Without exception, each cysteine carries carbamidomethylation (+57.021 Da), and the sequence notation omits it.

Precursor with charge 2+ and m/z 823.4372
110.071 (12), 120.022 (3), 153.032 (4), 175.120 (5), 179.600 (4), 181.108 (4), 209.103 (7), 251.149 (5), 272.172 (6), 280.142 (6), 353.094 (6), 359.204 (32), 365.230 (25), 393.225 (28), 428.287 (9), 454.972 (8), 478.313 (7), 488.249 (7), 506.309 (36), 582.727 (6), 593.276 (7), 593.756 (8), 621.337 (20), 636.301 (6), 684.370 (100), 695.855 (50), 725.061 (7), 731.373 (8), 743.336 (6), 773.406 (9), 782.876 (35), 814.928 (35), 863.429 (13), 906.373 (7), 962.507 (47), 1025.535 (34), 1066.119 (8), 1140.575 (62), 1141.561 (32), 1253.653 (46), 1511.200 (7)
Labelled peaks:
- immonium H, 110.071
- y1, 175.120
- int(AH-CO), 181.108
- int(AH), 209.103
- int(HL), 251.149
- y2, 272.172
- int(AAH), 280.142
- y3, 359.204
- a4, 365.230
- b4, 393.225
- a5, 478.313
- y4, 488.249
- b5, 506.309
- b6, 621.337
- y6, 684.370
- y12²⁺, 695.855
- y13²⁺, 731.373
- parent-NH3²⁺, 814.928
- b8, 863.429
- b9, 962.507
- y9, 1025.535
- y10, 1140.575
- y11, 1253.653
Assignment: IAAHLDNQVPVESPR
Assignment confidence: high, 99%
Chemical formula: C71H116N22O23; Calculated monoisotopic mass: 1644.8584 Da; Cleavages seen: 11 of 14; Taxon: Homo sapiens; Residues whose order the peaks leave open: I1-A2, N7-Q8, P10-V11

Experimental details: This one is from Homo sapiens. MS/MS fragmentation: HCD.